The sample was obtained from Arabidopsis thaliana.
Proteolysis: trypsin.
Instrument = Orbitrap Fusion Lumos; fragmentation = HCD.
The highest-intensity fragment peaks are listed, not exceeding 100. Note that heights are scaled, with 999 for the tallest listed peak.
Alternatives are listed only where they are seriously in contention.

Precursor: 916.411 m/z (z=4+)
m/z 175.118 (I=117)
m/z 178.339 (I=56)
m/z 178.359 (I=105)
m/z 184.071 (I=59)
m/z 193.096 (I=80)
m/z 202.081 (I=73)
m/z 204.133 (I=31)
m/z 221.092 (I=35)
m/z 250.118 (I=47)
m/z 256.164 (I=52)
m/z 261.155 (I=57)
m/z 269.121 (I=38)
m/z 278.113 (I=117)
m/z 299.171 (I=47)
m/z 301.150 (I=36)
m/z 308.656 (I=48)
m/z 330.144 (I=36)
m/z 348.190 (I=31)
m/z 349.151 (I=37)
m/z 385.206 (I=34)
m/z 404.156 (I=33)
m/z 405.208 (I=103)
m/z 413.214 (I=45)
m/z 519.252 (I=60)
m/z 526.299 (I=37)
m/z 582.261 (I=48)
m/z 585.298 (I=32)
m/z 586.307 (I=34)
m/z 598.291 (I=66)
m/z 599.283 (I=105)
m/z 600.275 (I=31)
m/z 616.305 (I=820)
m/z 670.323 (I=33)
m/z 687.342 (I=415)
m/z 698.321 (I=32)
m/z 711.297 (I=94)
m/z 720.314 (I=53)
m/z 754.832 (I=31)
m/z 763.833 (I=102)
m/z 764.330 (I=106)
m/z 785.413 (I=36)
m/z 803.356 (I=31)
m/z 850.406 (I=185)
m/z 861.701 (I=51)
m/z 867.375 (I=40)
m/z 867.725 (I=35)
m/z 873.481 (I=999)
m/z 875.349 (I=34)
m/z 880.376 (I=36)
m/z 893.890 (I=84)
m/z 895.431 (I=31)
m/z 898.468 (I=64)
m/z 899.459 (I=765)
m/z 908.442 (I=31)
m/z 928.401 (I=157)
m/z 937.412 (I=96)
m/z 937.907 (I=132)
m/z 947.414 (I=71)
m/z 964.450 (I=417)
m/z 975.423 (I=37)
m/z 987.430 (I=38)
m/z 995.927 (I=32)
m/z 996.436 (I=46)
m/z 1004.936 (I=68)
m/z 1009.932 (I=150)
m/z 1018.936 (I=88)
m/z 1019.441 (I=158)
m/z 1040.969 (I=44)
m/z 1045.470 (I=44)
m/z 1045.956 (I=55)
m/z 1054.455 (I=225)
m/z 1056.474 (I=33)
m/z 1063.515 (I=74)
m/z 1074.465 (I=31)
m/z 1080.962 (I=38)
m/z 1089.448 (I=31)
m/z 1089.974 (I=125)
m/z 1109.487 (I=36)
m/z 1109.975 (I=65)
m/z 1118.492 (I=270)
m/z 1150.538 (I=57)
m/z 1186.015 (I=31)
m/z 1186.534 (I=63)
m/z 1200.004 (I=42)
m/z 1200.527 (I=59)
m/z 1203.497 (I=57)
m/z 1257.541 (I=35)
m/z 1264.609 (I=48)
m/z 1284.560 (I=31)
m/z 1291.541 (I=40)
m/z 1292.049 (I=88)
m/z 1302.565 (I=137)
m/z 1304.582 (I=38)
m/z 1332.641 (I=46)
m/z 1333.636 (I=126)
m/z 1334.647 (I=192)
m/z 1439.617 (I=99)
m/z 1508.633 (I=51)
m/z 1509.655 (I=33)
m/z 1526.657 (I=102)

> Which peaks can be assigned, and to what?
NS-H2O internal at 184.07 | GY-CO internal at 193.10 | NS internal at 202.08 | y2 at 204.13 | GY internal at 221.09 | YN-CO internal at 250.12 | y3 at 261.16 | YN internal at 278.11 | NSV internal at 301.15 | y7^2+ at 308.66 | SQN internal at 330.14 | y4 at 348.19 | NYA internal at 349.15 | y5 at 405.21 | y6 at 519.25 | y7-H2O at 598.29 | y7-NH3 at 599.28 | y7 at 616.31 | y8-NH3 at 670.32 | y8 at 687.34 | b6 at 711.30 | b12^2+ at 720.31 | b13-H2O^2+ at 754.83 | b13^2+ at 763.83 | b13^2+ 13C at 764.33 | b14-H2O^2+ at 803.36 | y9 at 850.41 | b23^3+ at 867.38 | b15^2+ at 893.89 | b16-H2O^2+ at 928.40 | b16^2+ at 937.41 | b16^2+ 13C at 937.91 | y10-NH3 at 947.41 | y10 at 964.45 | b17-H2O^2+ at 1009.93 | b17^2+ at 1018.94 | b17^2+ 13C at 1019.44 | b18-NH3^2+ at 1045.96 | b18^2+ at 1054.46 | y11 at 1063.52 | b19-H2O^2+ at 1080.96 | b9 at 1089.45 | b19^2+ at 1089.97 | b20-H2O^2+ at 1109.49 | b20-NH3^2+ at 1109.98 | b20^2+ at 1118.49 | y12 at 1150.54 | b21^2+ at 1200.00 | b10 at 1203.50 | y13 at 1264.61 | b11-H2O at 1284.56 | b23-H2O^2+ at 1291.54 | b23-NH3^2+ at 1292.05 | b11 at 1302.57 | b12 at 1439.62 | b13-H2O at 1508.63 | b13 at 1526.66

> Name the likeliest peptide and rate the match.
1) LTEDDHYSQNVHSPYSYAAGYNSVNYAPNGSGGK (prob. 0.99)

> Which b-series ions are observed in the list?
b6, b9, b10, b11, b12, b13, b15, b16, b17, b18, b19, b20, b21 and b23.

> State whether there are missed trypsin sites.
No site was missed.

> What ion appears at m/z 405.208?
Ion y5 is the peak at m/z 405.208: the last 5 residues (GSGGK), charge 1+.